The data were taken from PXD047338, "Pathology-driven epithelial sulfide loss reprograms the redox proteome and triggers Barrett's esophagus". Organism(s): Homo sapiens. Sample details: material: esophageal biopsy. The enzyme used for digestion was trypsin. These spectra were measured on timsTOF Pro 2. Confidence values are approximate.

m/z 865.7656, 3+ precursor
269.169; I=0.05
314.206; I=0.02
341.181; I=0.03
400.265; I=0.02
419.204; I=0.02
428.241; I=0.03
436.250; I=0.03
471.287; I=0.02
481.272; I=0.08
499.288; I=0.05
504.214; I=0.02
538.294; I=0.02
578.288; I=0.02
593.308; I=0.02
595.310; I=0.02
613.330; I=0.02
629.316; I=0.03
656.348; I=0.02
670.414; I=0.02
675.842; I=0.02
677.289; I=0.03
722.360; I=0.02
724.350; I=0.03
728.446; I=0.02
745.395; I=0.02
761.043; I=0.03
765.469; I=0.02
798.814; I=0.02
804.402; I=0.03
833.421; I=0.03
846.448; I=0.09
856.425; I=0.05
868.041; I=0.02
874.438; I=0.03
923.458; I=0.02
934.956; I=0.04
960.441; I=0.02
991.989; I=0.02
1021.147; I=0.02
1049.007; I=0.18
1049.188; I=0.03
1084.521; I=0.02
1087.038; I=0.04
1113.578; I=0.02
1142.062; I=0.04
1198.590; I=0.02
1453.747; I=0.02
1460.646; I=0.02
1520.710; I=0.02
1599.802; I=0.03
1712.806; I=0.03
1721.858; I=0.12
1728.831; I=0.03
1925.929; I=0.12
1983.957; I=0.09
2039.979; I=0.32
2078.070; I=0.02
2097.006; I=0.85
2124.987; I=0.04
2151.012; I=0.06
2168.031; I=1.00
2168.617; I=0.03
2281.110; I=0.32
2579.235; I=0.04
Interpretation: GGSLLAGGGGFGGGSLSGGGGSR(+14.02)SISASSAR
Certainty: 35%
Labelled peaks:
2168.031	y26+
2097.006	y25+
2039.979	y24+
2281.110	y27+
1049.007	y25++
1721.858	y20+
1925.929	y22+
846.448	a11+
481.272	b6-H2O+
2151.012	y26-NH3+
499.288	b6+
856.425	b11-H2O+
934.956	y21++
874.438	b11+
804.402	y18++
314.206	int. SLL
675.842	y15++
613.330	b8+
1084.521	y26++
991.989	y23++
538.294	b7-H2O+
578.288	y6+
595.310	b8-H2O+